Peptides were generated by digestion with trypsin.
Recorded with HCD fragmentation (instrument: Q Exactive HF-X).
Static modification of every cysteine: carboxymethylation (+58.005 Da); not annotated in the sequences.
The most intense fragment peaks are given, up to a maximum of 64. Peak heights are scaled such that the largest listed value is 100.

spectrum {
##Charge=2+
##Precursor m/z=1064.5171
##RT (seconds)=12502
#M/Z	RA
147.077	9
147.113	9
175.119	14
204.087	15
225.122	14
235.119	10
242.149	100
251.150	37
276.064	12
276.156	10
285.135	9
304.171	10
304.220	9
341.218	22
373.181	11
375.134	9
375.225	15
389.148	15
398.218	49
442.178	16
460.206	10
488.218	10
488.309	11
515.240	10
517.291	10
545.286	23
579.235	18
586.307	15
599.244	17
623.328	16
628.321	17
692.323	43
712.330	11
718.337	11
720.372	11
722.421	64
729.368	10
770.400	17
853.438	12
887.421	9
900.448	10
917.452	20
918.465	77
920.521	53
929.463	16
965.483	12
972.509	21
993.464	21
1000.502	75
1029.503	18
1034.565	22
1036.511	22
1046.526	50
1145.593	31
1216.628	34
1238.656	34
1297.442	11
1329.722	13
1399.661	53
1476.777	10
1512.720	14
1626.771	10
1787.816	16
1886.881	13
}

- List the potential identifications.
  {"LQVCNLCGFNPTPHLVEK": 0.99}

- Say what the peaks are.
  b2 242.149, y6 722.421, y12 1399.661, y8 920.521, y11 1238.656, y9 1034.565, b3 341.218, y15 1787.816, y3 375.225, QVC internal 389.148, b2-NH3 225.122, y16 1886.881, y4 488.309, b6-NH3 712.330, b6 729.368, y2 276.156, VCNL internal 488.218, y1 147.113, VCN internal 375.134

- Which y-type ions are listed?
  y1, y2, y3, y4, y6, y8, y9, y11, y12, y15 and y16.

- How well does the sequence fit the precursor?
  Using the theoretical m/z of 1064.5137, one obtains an error of +3.2 ppm.

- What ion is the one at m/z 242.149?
  m/z 242.149, ion b2, the first 2 residues (LQ), charge 1+.

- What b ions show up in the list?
  b2, b3 and b6.